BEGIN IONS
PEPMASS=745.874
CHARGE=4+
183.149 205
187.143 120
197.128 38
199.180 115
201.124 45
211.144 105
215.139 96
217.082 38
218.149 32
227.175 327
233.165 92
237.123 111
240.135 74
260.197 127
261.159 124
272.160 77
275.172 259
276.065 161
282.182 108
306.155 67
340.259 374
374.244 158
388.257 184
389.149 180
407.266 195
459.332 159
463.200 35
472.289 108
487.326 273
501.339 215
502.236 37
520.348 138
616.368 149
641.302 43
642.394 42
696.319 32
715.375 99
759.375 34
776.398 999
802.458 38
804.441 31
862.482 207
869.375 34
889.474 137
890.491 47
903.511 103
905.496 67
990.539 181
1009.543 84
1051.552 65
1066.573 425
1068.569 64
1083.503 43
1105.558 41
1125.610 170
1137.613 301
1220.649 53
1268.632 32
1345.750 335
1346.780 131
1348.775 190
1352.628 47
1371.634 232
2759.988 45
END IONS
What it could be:
* IGTYTGPLQHGIVYSGGSSDTIC(+57.02)DLLGAK (probable)
Calculated mass: 2979.4648 Da | Protein match: Cytosolic purine 5'-nucleotidase (NT5C2, P49902) | Organism: Homo sapiens | Observed mass: 2979.467 Da
Marked peaks:
mz,ion
218.149,y2
275.172,y3
388.257,y4
501.339,y5
616.368,y6
776.398,y7
889.474,y8
990.539,y9
1105.558,y10
272.160,b3
201.124,y2-NH3
759.375,y7-NH3
1220.649,b12-H2O
389.149,int IC(+57.02)D
502.236,int IC(+57.02)DL

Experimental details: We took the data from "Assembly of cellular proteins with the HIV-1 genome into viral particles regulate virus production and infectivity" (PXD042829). Material from Homo sapiens was analysed. Sample conditions: strain: SupT1; material: Flag immunoprecipitate from cell lysate. Protease: trypsin. Acquired on Q Exactive. The software merged each recognised isotope cluster into one peak at charge 1.